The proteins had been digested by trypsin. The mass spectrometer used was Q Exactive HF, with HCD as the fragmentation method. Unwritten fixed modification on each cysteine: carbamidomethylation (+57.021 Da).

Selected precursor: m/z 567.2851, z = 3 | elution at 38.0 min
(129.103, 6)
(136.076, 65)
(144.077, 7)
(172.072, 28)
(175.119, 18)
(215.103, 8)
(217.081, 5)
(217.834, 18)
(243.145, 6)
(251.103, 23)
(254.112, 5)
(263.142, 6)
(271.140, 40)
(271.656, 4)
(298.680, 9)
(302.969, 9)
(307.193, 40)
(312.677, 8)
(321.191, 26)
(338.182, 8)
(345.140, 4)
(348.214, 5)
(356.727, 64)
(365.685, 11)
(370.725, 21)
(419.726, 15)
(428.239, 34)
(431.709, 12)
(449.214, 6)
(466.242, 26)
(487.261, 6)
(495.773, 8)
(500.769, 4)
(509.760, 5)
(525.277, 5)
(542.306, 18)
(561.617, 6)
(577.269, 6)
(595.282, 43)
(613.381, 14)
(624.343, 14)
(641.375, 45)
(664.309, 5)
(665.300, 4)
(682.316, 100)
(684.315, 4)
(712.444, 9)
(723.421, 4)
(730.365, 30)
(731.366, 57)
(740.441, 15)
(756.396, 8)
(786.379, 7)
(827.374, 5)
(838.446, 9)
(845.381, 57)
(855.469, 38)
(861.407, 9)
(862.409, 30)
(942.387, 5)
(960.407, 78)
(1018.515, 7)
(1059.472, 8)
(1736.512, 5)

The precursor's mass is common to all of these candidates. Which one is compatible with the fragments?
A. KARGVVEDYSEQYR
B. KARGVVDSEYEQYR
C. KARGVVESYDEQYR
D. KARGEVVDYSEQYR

The answer is D, KARGEVVDYSEQYR.

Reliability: 99%
Peak assignments: y1 at 175.119; y2 at 338.182; y3 at 466.242; y4 at 595.282; y5 at 682.316; y6 at 845.381; y7 at 960.407; y8 at 1059.472; y13²⁺ at 786.379; b5 at 542.306; b5²⁺ at 271.656; b6 at 641.375; b6²⁺ at 321.191; b7 at 740.441; b7²⁺ at 370.725; b8 at 855.469; b8²⁺ at 428.239; y3-NH3 at 449.214; y4-H2O at 577.269; y5-H2O at 664.309; y6-H2O at 827.374; b5-NH3 at 525.277; b5-NH3²⁺ at 263.142; b6-NH3 at 624.343; b6-NH3²⁺ at 312.677; b7-NH3 at 723.421; b8-NH3 at 838.446; b8-NH3²⁺ at 419.726; b9-H2O²⁺ at 500.769; a6 at 613.381; a7 at 712.444; internal VD at 215.103; internal SE at 217.081; internal YS at 251.103; internal SEQ at 345.140; Imm-Y at 136.076